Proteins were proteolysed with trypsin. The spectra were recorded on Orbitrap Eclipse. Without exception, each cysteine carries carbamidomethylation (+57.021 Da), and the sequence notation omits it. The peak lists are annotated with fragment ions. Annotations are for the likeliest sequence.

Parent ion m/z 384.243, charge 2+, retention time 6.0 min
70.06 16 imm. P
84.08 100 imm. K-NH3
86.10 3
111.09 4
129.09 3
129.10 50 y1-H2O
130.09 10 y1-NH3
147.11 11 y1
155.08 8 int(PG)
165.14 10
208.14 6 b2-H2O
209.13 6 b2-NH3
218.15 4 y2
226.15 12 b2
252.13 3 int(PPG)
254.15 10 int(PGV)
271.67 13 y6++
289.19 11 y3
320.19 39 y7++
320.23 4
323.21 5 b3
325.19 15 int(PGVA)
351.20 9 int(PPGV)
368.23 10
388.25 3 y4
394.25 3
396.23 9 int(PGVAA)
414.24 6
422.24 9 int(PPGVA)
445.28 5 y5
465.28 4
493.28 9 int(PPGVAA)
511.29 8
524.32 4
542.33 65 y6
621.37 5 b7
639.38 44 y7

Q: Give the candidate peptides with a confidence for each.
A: KPPGVAAK, probability 99%

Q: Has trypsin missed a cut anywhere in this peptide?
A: None.

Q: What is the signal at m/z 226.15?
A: m/z 226.15 is b2: the first 2 residues (KP), charge 1+.